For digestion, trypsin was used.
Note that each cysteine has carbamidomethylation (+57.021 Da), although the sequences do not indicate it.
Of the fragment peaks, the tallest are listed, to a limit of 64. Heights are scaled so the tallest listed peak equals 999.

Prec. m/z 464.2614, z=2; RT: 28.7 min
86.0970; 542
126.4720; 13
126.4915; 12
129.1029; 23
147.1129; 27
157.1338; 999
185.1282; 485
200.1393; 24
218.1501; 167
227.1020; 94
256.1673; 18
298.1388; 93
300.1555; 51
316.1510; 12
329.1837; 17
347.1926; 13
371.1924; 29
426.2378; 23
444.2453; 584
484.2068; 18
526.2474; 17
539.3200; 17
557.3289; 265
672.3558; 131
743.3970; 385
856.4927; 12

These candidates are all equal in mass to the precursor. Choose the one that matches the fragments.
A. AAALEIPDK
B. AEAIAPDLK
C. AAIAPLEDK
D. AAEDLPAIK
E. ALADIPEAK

E. Ion types: b and y; matched: 2 for A, 2 for B, 4 for C, 2 for D and 10 for E.

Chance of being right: 0.99
Annotated peaks: 86.0970 -> imm L/I | 129.1029 -> y1-H2O | 147.1129 -> y1 | 157.1338 -> a2 | 185.1282 -> b2 | 200.1393 -> y2-H2O | 218.1501 -> y2 | 227.1020 -> int(PE) | 256.1673 -> b3 | 298.1388 -> int(PEA) | 300.1555 -> int(LAD) | 329.1837 -> y3-H2O | 347.1926 -> y3 | 371.1924 -> b4 | 426.2378 -> y4-H2O | 444.2453 -> y4 | 539.3200 -> y5-H2O | 557.3289 -> y5 | 672.3558 -> y6 | 743.3970 -> y7